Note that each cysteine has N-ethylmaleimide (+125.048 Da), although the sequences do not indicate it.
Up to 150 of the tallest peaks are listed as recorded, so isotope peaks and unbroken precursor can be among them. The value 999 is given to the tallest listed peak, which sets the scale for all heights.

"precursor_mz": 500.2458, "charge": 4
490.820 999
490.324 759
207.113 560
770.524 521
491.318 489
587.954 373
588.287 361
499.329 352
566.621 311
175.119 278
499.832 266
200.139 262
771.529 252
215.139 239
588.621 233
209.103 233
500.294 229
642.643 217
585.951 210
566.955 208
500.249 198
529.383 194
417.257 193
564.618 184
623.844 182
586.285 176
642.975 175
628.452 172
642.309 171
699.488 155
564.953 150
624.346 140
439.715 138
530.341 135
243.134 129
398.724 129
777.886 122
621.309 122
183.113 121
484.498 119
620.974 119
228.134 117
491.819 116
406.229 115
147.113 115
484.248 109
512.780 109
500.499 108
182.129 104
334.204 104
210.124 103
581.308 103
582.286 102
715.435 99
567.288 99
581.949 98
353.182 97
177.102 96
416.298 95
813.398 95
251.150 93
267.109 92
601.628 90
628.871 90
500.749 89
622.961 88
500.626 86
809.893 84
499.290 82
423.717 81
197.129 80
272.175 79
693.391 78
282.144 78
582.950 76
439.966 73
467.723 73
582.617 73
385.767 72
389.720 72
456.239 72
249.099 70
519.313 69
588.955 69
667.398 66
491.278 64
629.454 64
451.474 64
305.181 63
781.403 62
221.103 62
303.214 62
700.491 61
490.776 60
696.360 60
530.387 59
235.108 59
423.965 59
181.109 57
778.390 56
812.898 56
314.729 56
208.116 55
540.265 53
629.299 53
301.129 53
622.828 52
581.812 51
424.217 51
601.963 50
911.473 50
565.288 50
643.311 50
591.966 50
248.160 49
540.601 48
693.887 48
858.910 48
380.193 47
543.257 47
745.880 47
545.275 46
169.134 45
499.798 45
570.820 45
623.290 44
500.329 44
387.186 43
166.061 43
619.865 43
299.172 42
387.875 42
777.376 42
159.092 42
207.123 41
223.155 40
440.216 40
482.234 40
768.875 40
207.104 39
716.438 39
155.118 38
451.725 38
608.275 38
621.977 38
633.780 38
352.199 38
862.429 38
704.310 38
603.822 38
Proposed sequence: IEHYFM[+15.9949]HLDEHINKR
Estimated confidence: 99%
Modifications: oxidation on M6
Molecular formula: C89H132N26O25S
Precursor mass error: -1.8 ppm
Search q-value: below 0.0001
Interpreted peaks: 175.119 (y1), 215.139 (a2), 243.134 (b2), 303.214 (y2), 334.204 (y5²⁺), 352.199 (a3), 380.193 (b3), 387.875 (y9³⁺), 389.720 (y6-H2O²⁺), 398.724 (y6²⁺), 417.257 (y3), 439.715 (y13⁴⁺), 439.966 (y13⁴⁺ isotope), 440.216 (y13⁴⁺ 2nd isotope), 456.239 (y7²⁺), 484.248 (precursor-CH4SO⁴⁺), 484.498 (precursor-CH4SO⁴⁺ isotope), 500.249 (precursor⁴⁺), 500.499 (precursor⁴⁺ isotope), 500.749 (precursor⁴⁺ 2nd isotope), 512.780 (y8²⁺), 530.341 (y4), 540.265 (y12³⁺), 540.601 (y12³⁺ isotope), 543.257 (b4), 581.308 (y9²⁺), 581.812 (y9²⁺ isotope), 585.951 (y13³⁺), 586.285 (y13³⁺ isotope), 667.398 (y5), 809.893 (y12²⁺), 911.473 (y7)

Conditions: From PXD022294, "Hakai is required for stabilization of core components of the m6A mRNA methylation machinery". Sampled organism(s): Drosophila melanogaster. Conditions of this sample: strain: S2R+; material: cells; genotype: control knockdown (lacZ dsRNA). Proteins were proteolysed with trypsin. Precursors were fragmented using HCD; instrument: Q Exactive Plus.